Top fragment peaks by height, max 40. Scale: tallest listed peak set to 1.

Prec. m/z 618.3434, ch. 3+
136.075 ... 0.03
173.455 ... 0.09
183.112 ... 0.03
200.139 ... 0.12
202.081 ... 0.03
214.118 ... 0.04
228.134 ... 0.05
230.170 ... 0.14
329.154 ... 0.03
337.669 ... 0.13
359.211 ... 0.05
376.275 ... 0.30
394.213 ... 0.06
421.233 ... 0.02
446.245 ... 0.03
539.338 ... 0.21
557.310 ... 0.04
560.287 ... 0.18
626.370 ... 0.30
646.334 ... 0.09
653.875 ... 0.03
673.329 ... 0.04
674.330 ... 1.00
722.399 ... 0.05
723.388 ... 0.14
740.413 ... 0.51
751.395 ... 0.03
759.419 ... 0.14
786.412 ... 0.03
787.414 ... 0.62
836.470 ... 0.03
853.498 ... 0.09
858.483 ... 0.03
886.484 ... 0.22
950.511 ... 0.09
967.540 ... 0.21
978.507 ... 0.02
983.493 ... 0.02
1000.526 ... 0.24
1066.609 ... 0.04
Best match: [TMT6plex]-ESNNLVNINSYK[TMT6plex] (prob. 99%)
Mods: a TMT 6/10/11-plex tag on the N-terminus and a TMT 6/10/11-plex tag on K12
Molecular formula: C75[13C]8H135N19[15N]2O26
Theoretical neutral mass: 1852.0096 Da
Error: -0.7 ppm
Bonds covered: 11 of 11
Labelled peaks: {"imm(Y)": 136.075, "int(NL-CO)": 200.139, "int(SN)": 202.081, "int(VN)": 214.118, "int(NL)": 228.134, "intact tag": 230.170, "b(1)": 359.211, "y(1)": 376.275, "b(2)": 446.245, "y(2)": 539.338, "b(3)": 560.287, "y(3)": 626.370, "a(4)": 646.334, "b(4)": 674.330, "y(4)-H2O": 722.399, "y(4)-NH3": 723.388, "y(4)": 740.413, "a(5)": 759.419, "b(5)": 787.414, "y(5)-NH3": 836.470, "y(5)": 853.498, "a(6)": 858.483, "b(6)": 886.484, "y(6)-NH3": 950.511, "y(6)": 967.540, "b(7)-NH3": 983.493, "b(7)": 1000.526, "y(7)": 1066.609}

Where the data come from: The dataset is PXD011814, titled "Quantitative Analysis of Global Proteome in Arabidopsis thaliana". Taxonomy: Arabidopsis thaliana. Sample details: material: seedling. The proteins had been digested by trypsin. Which instrument and fragmentation? Q Exactive and HCD.